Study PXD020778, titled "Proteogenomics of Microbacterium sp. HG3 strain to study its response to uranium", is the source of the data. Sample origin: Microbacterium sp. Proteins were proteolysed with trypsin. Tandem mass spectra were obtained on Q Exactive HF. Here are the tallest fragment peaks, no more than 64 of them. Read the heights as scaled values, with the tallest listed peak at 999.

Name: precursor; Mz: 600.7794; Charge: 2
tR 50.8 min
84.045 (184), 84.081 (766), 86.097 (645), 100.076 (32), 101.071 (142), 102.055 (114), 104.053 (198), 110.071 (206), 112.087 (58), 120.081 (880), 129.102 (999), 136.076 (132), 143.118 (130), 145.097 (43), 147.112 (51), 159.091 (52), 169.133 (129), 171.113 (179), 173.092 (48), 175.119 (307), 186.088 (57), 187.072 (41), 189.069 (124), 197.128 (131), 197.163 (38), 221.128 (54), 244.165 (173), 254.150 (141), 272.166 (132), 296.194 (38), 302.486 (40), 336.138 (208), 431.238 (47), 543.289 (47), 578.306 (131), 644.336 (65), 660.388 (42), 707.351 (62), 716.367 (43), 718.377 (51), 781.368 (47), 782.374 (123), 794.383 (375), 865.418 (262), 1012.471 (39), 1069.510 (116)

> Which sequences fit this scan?
MGFASEFAGQR - 0.99

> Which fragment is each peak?
175.119,y1
431.238,y4
578.306,y5
707.351,y6
794.383,y7
865.418,y8
1069.510,y10
189.069,b2
336.138,b3
84.045,E-H2O immonium
101.071,Q immonium
102.055,E immonium
104.053,M immonium
112.087,R-NH3 immonium
120.081,F immonium

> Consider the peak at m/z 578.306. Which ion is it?
At m/z 578.306: y5, corresponding to the last 5 residues (FAGQR), charge 1+.

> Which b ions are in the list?
b2 and b3.